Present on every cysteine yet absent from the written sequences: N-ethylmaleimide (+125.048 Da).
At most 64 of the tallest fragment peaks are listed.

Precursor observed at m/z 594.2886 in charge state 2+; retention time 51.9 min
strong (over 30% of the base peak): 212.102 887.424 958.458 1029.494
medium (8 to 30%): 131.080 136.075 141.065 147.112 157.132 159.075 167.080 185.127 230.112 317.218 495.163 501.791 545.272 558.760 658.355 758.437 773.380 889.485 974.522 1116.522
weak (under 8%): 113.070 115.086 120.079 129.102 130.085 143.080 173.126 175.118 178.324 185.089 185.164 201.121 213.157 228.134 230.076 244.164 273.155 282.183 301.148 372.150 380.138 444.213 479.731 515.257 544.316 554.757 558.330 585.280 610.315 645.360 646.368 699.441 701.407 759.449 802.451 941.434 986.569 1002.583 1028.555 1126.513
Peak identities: 115.086: internal AA-CO, 129.102: y1-H2O+, 130.085: y1-NH3+, 131.080: a2+, 141.065: b2-H2O+, 143.080: internal AA, 147.112: y1+, 159.075: b2+, 212.102: b3-H2O+, 230.076: internal ND, 230.112: b3+, 273.155: a4+, 301.148: b4+, 317.218: y3+, 372.150: internal AAND, 444.213: y7++, 479.731: y8++, 515.257: y9++, 545.272: y4+, 585.280: precursor-H2O++, 658.355: y5+, 773.380: y6+, 887.424: y7+, 941.434: y8-NH3+, 958.458: y8+, 1029.494: y9+, 1116.522: y10+
Leading candidate: ASAANDLCGLK - very strong, 99%
Modified residues: only the fixed ones | Calculated monoisotopic mass: 1186.5652 Da | Share of listed intensity explained: 70% | Stretches of unproven order: G9-L10

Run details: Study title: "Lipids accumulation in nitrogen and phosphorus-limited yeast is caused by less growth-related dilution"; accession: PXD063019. The study covers Yarrowia lipolytica and Rhodotorula toruloides. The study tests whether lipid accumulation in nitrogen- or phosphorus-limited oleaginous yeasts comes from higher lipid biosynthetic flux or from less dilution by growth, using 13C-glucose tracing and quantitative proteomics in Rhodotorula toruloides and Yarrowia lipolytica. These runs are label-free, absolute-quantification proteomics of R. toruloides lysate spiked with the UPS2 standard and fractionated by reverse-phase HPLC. Sample details: strain: IFO0880; material: cells; method: label-free data-dependent acquisition, Orbitrap Fusion Lumos. Enzyme used for proteolysis: trypsin. Peptides were fragmented with HCD.